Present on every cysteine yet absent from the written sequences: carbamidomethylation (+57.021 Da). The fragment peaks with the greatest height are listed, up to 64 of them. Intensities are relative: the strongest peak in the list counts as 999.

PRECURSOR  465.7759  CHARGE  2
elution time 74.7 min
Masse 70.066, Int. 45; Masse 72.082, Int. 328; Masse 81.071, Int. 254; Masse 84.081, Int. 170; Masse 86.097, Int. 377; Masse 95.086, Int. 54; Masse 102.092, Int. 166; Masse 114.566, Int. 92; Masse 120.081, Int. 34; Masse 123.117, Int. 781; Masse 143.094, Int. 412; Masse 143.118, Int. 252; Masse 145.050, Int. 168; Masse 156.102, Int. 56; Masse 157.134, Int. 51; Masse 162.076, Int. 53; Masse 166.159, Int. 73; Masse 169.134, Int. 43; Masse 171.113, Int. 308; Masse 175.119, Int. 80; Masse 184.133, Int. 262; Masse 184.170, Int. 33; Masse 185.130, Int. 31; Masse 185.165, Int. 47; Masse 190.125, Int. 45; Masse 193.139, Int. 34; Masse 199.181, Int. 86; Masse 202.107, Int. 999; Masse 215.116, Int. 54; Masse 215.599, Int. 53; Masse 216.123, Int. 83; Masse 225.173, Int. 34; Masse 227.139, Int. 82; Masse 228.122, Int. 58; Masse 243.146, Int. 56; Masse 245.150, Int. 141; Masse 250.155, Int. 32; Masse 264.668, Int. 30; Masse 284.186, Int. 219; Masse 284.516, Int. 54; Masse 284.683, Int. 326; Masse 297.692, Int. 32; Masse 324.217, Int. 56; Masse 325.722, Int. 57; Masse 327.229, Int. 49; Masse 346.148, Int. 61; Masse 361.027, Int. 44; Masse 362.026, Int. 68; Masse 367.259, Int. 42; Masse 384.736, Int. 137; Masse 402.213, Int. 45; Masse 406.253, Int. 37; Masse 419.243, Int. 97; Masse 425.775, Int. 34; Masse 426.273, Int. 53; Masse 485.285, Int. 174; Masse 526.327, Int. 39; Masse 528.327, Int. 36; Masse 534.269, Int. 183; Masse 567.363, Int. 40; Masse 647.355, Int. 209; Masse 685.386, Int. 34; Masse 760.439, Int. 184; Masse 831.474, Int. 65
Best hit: VALLDLMR - very strong
Chemical formula: C41H75N11O11S; Monoisotopic mass: 929.5368 Da; Error: +0.5 ppm; Bonds covered: 6 of 7; Species: Ectocarpus siliculosus; Measured neutral mass: 929.537 Da; Order taken from the database: L6-M7
Fragment ions: 72.082 -> imm V | 86.097 -> imm L/I | 143.118 -> a(2) | 171.113 -> b(2) | 175.119 -> y(1) | 402.213 -> y(3)-NH3 | 419.243 -> y(3) | 534.269 -> y(4) | 647.355 -> y(5) | 760.439 -> y(6) | 831.474 -> y(7)

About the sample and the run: Derived from Ectocarpus siliculosus. Recorded for this sample: strain: Ec32; material: histones from isolated nuclei; extract: acid-extracted histones, SDS-PAGE gel band, protease digest. Protein cleavage by trypsin. The instrument in this experiment was Q Exactive HF-X; ions were fragmented by HCD.